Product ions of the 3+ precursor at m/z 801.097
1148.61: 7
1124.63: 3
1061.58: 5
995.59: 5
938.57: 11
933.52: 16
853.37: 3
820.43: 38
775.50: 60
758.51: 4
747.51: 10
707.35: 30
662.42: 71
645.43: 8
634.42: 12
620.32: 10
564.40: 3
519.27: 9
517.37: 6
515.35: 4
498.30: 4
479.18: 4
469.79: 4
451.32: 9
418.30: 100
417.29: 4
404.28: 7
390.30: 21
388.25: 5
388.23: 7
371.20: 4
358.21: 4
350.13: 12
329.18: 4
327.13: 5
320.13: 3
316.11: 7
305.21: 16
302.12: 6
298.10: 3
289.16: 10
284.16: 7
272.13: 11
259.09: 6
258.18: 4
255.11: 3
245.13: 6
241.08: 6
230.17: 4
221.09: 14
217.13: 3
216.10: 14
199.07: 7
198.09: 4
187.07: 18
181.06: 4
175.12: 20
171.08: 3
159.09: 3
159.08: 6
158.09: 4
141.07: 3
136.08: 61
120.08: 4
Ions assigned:
120.08: immonium F
136.08: immonium Y
158.09: y1-NH3
159.08: int(GE-CO)
175.12: y1
187.07: int(GE)
198.09: int(SQ-H2O)
216.10: int(SQ)
217.13: int(PF-CO)
221.09: int(YG)
241.08: int(EE-H2O)
245.13: int(PF)
259.09: int(EE)
272.13: y2-NH3
289.16: y2
298.10: int(GEE-H2O)
302.12: int(STM-H2O)
305.21: whole tag
316.11: int(GEE)
320.13: int(STM)
329.18: int(SQI)
350.13: int(YGE)
358.21: int(PFI)
371.20: y3-NH3
388.23: y3
390.30: a1
418.30: b1
479.18: int(YGEE)
515.35: b2
519.27: y4
620.32: y5
634.42: a3
662.42: b3
707.35: y6
747.51: a4
775.50: b4
820.43: y7
933.52: y8
938.57: b5
995.59: b6
1061.58: y9
1124.63: b7
1148.61: y10
Call: (tmtpro)-LPFIYGEESQIISTMVNR (confidence 99%)
Modifications: a TMTpro tag on the N-terminus; Elemental formula: C102[13C]7H174N24[15N]2O32S; Explained intensity: 87%; Backbone bonds with an ion: 17 of 17; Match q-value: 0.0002; Taxon: Rattus norvegicus; Observed mass: 2400.269 Da; Stretches of unproven order: none

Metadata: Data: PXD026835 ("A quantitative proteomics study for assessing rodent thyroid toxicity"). The specimen is from Rattus norvegicus. Recorded for this sample: strain: Wistar (RjHan:WI), male; material: liver; fraction: 1. The digest was prepared with trypsin. Spectra were acquired by HCD fragmentation; the instrument was Q Exactive HF.